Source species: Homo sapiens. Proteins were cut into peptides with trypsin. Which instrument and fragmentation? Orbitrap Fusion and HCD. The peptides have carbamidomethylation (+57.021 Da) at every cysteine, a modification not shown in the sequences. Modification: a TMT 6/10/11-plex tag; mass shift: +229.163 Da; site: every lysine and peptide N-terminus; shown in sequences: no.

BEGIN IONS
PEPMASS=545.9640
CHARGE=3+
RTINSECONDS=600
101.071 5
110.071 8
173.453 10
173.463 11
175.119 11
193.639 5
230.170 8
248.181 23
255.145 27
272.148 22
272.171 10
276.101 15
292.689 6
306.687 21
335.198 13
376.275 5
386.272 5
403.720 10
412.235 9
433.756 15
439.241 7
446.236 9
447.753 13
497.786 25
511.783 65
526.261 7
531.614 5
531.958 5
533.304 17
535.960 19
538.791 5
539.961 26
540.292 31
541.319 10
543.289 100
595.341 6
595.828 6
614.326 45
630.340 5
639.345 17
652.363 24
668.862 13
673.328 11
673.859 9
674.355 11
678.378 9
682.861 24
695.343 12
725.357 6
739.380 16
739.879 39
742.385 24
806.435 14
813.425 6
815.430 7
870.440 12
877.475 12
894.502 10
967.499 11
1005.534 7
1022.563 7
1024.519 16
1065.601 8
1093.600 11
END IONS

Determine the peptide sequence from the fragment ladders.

Given a precursor m/z of 545.9640 and a charge of 3+, the neutral mass equals 1634.870 Da.

We read the y series from the C-terminus, starting from water plus a proton (19.018):
y1 175.119: +156.101 = R
y2 272.171: +97.052 = P
y4 446.236: +174.065 = a mass that would fit S + S
y5 543.289: +97.053 = P
y6 614.326: +71.037 = A
y7 742.385: +128.059 = Q
y8 813.425: +71.040 = A
y9 870.440: +57.015 = G
y10 967.499: +97.059 = P
y11 1024.519: +57.020 = G
Delta (MH+ - last y): 611.36 = a gap (residues unknown)

b ladder from the N-terminus, baseline proton = 1.007:
b1 386.272: +385.265 = R with the terminal +229.16
b? 894.502: +508.230 = a gap (residues unknown)
b? 1022.563: +128.061 = Q
b? 1093.600: +71.037 = A

Between the cleavages of b 386.272 and y 1024.519, by the precursor mass: 226.09 = possibly E + P (order not shown)

Reading, N- to C-terminus: R<226.09>GPGAQAP<174.065>PR (unresolved stretches are given as masses).

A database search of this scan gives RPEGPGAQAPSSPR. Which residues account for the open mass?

PE weighs 226.095, for the gap of 226.09.
SS weighs 174.064, for the gap of 174.065.
The peptide's calculated mass is 1634.869 Da.

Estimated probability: 0.99
Matched peaks: 175.119 y1 | 272.171 y2 | 446.236 y4 | 543.289 y5 | 272.148 y5++ | 614.326 y6 | 742.385 y7 | 813.425 y8 | 870.440 y9 | 967.499 y10 | 1024.519 y11 | 386.272 b1 | 193.639 b1++ | 306.687 b3++ | 335.198 b4++ | 412.235 b6++ | 894.502 b7 | 447.753 b7++ | 1022.563 b8 | 511.783 b8++ | 1093.600 b9 | 595.828 b10++ | 639.345 b11++ | 682.861 b12++ | 255.145 y2-NH3 | 526.261 y5-NH3 | 725.357 y7-NH3 | 595.341 b3-NH3 | 652.363 b4-NH3 | 806.435 b6-NH3 | 403.720 b6-NH3++ | 877.475 b7-NH3 | 439.241 b7-NH3++ | 1005.534 b8-NH3 | 538.791 b9-NH3++ | 630.340 b11-H2O++ | 673.859 b12-H2O++ | 1065.601 a9 | 539.961 parent-H2O+++ | 540.292 parent-NH3+++ | 101.071 imm Q | 230.170 tag ion | 674.355 b12-H2O++ iso1